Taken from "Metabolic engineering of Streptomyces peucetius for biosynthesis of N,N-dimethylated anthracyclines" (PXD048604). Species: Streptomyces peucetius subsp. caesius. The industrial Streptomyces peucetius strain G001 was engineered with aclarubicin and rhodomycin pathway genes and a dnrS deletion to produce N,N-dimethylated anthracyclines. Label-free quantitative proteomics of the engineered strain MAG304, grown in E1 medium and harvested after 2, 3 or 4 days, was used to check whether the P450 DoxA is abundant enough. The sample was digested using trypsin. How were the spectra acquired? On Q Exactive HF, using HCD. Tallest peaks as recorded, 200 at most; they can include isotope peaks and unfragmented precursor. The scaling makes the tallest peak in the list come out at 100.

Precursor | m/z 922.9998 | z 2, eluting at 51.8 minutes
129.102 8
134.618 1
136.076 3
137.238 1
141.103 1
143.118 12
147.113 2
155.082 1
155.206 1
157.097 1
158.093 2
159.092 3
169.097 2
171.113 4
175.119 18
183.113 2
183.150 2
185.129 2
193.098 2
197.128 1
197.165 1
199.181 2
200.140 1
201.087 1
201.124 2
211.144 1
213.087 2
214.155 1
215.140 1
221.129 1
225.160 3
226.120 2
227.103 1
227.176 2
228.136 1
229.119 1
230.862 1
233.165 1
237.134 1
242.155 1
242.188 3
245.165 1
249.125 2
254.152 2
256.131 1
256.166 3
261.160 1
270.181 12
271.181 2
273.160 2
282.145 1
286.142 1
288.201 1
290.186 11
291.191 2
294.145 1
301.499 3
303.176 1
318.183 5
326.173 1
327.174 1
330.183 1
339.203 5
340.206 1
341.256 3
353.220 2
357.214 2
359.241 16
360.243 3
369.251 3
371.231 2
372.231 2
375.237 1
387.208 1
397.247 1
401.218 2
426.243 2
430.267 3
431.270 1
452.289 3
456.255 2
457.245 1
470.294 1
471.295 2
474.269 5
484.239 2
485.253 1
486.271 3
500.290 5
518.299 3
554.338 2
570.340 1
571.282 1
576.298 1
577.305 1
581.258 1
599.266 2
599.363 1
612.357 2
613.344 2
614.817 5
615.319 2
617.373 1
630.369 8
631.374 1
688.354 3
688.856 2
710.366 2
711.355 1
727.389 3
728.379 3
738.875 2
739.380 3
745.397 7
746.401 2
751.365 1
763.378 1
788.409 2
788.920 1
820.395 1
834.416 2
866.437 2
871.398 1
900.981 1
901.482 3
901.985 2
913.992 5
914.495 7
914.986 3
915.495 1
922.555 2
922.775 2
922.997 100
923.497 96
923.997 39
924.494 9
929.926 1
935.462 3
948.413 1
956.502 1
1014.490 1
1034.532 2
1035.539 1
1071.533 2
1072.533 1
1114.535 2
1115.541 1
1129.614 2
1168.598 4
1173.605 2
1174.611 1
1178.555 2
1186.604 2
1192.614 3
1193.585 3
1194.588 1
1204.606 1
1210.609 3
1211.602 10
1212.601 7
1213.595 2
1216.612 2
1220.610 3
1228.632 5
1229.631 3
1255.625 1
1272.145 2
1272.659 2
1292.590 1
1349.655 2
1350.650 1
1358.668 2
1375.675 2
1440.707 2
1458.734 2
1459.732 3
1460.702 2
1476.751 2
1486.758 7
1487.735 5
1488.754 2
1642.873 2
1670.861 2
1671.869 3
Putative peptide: IGVVTFPGTLDDRDALR 99%
Chemical formula: C81H133N23O26 | Calculated monoisotopic mass: 1843.9792 Da | Error: +3.2 ppm | Explained intensity: 68% | Backbone bonds with an ion: 11 of 16 | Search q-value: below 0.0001 | Protein: Phosphoribosylformylglycinamidine synthase subunit PurQ (purQ, A0ABY6I7X8) | Residues whose order the peaks leave open: I1-G2, P7-D11
Labelled peaks:
| m/z | ion |
|---|---|
| 129.10 | internal GV-CO |
| 143.12 | a2 |
| 155.08 | internal PG |
| 157.10 | internal GV |
| 158.09 | y1-NH3 |
| 171.11 | b2 |
| 175.12 | y1 |
| 183.11 | internal VT-H2O |
| 185.13 | internal AL |
| 197.13 | internal TL-H2O |
| 201.12 | internal VT |
| 215.14 | internal TL |
| 221.13 | internal TF-CO |
| 229.12 | internal LD |
| 242.19 | a3 |
| 249.13 | internal TF |
| 256.13 | internal PGT |
| 256.17 | internal GVV |
| 270.18 | b3 |
| 288.20 | y2 |
| 341.26 | a4 |
| 357.21 | internal GVVT |
| 359.24 | y3 |
| 360.24 | y3 iso1 |
| 369.25 | b4 |
| 452.29 | b5-H2O |
| 456.26 | y4-H2O |
| 457.25 | y4-NH3 |
| 470.29 | b5 |
| 474.27 | y4 |
| 484.24 | internal PGTLD |
| 599.27 | internal PGTLDD |
| 612.36 | y5-H2O |
| 613.34 | y5-NH3 |
| 614.82 | y11^2 |
| 615.32 | y11^2 iso1 |
| 617.37 | b6 |
| 630.37 | y5 |
| 631.37 | y5 iso1 |
| 688.35 | y12^2 |
| 688.86 | y12^2 iso1 |
| 727.39 | y6-H2O |
| 738.88 | y13^2 |
| 739.38 | y13^2 iso1 |
| 745.40 | y6 |
| 746.40 | y6 iso1 |
| 788.41 | y14^2 |
| 913.99 | prec-H2O^2 |
| 914.50 | prec-H2O^2 iso1 |
| 923.00 | prec^2 |
| 923.50 | prec^2 iso1 |
| 924.00 | prec^2 iso2 |
| 924.49 | prec^2 iso3 |
| 1210.61 | y11-H2O |
| 1211.60 | y11-NH3 |
| 1212.60 | y11-NH3 iso1 |
| 1213.60 | y11-NH3 iso2 |
| 1228.63 | y11 |
| 1229.63 | y11 iso1 |
| 1358.67 | y12-NH3 |
| 1458.73 | y13-H2O |
| 1459.73 | y13-NH3 |
| 1476.75 | y13 |
| 1486.76 | b14 |